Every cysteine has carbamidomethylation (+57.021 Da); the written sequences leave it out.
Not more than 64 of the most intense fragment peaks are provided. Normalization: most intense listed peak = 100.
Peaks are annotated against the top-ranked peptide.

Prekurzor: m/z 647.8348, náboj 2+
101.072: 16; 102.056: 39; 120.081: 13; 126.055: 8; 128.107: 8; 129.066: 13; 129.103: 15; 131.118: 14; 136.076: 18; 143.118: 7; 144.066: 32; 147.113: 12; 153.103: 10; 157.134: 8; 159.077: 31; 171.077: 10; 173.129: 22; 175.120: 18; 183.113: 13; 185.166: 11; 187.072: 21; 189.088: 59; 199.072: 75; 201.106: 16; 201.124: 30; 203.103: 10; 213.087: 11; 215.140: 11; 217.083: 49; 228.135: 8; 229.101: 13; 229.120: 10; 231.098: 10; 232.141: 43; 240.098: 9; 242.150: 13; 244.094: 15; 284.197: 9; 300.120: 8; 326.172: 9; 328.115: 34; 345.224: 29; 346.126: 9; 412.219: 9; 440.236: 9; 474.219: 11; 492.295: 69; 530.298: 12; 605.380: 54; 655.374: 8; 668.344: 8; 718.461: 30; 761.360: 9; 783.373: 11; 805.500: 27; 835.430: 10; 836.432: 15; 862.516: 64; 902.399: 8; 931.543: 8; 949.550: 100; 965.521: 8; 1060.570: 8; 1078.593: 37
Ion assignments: [(175.12, "y1 +R"), (232.14, "y2 +G"), (345.22, "y3 +I"), (492.30, "y4 +F"), (605.38, "y5 +L"), (718.46, "y6 +L"), (805.50, "y7 +S"), (862.52, "y8 +G"), (949.55, "y9 +S"), (1078.59, "y10 +Q[Deamidated]"), (217.08, "b2 +DT"), (346.13, "b3 +Q[Deamidated]"), (931.54, "y9-18"), (199.07, "b2-18"), (328.12, "b3-18"), (189.09, "a2"), (173.13, "int SL-28"), (183.11, "int SL-18"), (201.12, "int SL"), (203.10, "int TQ[Deamidated]-28"), (213.09, "int TQ[Deamidated]-18"), (231.10, "int TQ[Deamidated]"), (120.08, "imm(F)")]
Candidate sequences:
1. DTQ[Deamidated]SGSLLFIGR (very high, 99%)
Modifications: deamidation on Q3
Precursor mass error: -1.1 ppm
Protein's organism: Homo sapiens

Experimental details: The sample was obtained from Homo sapiens. Recorded for this sample: material: cells; extract: HLA class I bound peptides (immunoprecipitation); fraction: SCX fraction 1. Which fragmentation method? HCD.